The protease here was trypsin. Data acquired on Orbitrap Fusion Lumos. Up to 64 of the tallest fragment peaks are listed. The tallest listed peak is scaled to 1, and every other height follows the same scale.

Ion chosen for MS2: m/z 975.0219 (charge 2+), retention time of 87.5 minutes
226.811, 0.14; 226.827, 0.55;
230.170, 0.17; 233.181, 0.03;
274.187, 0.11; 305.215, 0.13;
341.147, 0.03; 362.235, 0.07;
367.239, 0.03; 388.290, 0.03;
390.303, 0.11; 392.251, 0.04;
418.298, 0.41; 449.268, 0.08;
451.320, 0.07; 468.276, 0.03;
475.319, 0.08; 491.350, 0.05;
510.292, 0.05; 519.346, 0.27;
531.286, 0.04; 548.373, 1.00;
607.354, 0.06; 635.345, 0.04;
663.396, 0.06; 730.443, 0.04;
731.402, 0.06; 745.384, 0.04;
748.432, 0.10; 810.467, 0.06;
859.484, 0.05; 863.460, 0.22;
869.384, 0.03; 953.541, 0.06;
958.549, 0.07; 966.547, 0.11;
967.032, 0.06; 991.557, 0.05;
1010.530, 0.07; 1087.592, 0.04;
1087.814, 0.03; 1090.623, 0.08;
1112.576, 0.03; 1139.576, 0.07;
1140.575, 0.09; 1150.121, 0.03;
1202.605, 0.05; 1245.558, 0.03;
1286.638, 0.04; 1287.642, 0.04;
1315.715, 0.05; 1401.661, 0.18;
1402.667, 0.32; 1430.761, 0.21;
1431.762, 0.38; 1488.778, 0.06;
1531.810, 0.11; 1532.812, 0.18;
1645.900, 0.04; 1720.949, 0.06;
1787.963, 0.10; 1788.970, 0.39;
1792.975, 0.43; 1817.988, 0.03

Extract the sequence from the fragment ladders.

With m/z 975.0219 and charge 2+, the precursor has a neutral mass of 1948.029 Da.

From a start of water plus a proton (19.018), the y ions read from the C-terminal end:
y1 451.320: +432.302 = K(+304.21)
y2 548.373: +97.053 = P
y3 663.396: +115.023 = D
y4 810.467: +147.071 = F
From the last y ion to the intact peptide (MH+): 1138.57 = a stretch of undetermined residues

From a start of one proton (1.007), the b ions read from the N-terminal end:
b1 362.235: +361.228 = G with the terminal +304.21
b2 449.268: +87.033 = S
b3 635.345: +186.077 = W
b4 748.432: +113.087 = L/I
b5 863.460: +115.028 = D
b6 1010.530: +147.070 = F
b7 1139.576: +129.046 = E
b8 1286.638: +147.062 = F
b9 1401.661: +115.023 = D
The last b ion falls 529.36 short of MH+ minus water, which corresponds to a gap that may be K(+304.21) + P (this step gives no order)

Sequence matched: [+304.2071]-GSWLDFEFDPK[+304.2071] (theoretical mass 1948.023 Da). The steps do not tell L from I, so the letters chosen there are not shown by the ladders.

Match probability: 0.99
Annotation: intact tag at 305.215; b1 at 362.235; b2 at 449.268; y1 at 451.320; y2 at 548.373; a3 at 607.354; b3 at 635.345; y3 at 663.396; b4 at 748.432; y4 at 810.467; b5 at 863.460; b6 at 1010.530; b7 at 1139.576; b7 isotope at 1140.575; b8 at 1286.638; b8 isotope at 1287.642; b9 at 1401.661
Looks chimeric with: [+304.2071]-LTPNEVFLSIQEVR (2+, m/z 975.05): y2 at 274.187; b2 at 519.346; y4 at 531.286; b4 at 730.443; y6 at 731.402; b5 at 859.484; b6 at 958.549; y8 at 991.557; y9 at 1090.623; y12 at 1430.761; y13 at 1531.810